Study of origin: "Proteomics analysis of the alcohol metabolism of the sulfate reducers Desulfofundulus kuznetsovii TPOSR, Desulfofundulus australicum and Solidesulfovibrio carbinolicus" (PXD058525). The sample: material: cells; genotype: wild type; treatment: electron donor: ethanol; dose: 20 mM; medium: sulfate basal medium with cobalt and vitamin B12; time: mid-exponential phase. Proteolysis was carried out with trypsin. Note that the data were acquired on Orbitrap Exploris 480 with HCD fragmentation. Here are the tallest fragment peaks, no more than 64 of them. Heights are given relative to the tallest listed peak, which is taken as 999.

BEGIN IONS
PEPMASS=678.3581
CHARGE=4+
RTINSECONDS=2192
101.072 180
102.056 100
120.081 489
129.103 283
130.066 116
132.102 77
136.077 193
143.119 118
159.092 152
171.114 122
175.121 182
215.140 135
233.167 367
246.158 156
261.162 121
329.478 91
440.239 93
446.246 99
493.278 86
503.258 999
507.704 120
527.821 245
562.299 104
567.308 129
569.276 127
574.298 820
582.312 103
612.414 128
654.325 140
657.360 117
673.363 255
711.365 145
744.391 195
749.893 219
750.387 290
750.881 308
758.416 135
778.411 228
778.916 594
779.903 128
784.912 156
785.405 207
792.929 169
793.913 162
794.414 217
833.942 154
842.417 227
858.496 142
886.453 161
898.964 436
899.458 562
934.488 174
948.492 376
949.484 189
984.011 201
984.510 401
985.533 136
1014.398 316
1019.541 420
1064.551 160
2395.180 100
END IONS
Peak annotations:
mz,ion
175.121,y(1)
246.158,y(2)
446.246,y(4)
503.258,y(5)
574.298,y(6)
673.363,y(7)
744.391,y(8)
749.893,y(15)^2+
833.942,y(17)^2+
842.417,b(15)^2+
898.964,b(16)^2+
948.492,b(17)^2+
984.011,b(18)^2+
1019.541,b(19)^2+
569.276,internal PADRE
102.056,E immonium
120.081,F immonium
136.077,Y immonium
899.458,b(16)^2+ 13C
984.510,b(18)^2+ 13C
Ranked matches:
1) SKYVNAFFSPADREAIVAAVAGAEAR [90%]
Elemental formula: C121H188N34O37
Calculated mass: 2709.3875 Da
Mass error: +5.8 ppm
Share of listed intensity explained: 48%
Bonds covered: 12 of 25
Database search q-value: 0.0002
Order not shown by the fragments: S1-S9, P10-A11, D12-A15, A23-E24